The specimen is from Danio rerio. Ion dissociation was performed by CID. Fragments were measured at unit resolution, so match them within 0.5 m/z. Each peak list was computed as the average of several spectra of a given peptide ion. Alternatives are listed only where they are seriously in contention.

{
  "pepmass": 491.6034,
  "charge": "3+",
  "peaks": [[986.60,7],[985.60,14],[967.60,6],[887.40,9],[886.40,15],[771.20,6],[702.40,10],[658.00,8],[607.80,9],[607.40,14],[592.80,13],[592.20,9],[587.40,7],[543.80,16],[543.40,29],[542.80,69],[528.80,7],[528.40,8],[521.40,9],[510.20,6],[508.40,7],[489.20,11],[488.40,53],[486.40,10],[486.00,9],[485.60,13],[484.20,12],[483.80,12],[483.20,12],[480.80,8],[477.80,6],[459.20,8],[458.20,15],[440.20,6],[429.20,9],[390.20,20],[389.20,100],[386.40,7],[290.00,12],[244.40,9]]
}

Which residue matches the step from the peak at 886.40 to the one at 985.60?
Delta = 99.20; match: valine (V) (residue mass 99.07).

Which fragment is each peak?
y2 (290.00) | y3 (389.20) | y4 (488.40) | y5 (587.40) | y6 (702.40) | y9++ (508.40) | y12++ (658.00) | b5 (458.20) | b8++ (386.40) | b9 (886.40) | b10 (985.60) | b11++ (542.80) | b5-H2O (440.20) | b10-H2O (967.60) | b10-H2O++ (484.20) | b12++ or y11-H2O++ (592.20) | precursor-H2O+++ (485.60) | y3 M+1 (390.20) | y4 M+1 (489.20) | b9 M+1 (887.40) | b10 M+1 (986.60)

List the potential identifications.
ASIGESLLDVVVDR
Confidence: 99%

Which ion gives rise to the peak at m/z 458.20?
m/z 458.20 is b5: the first 5 residues (ASIGE), charge 1+.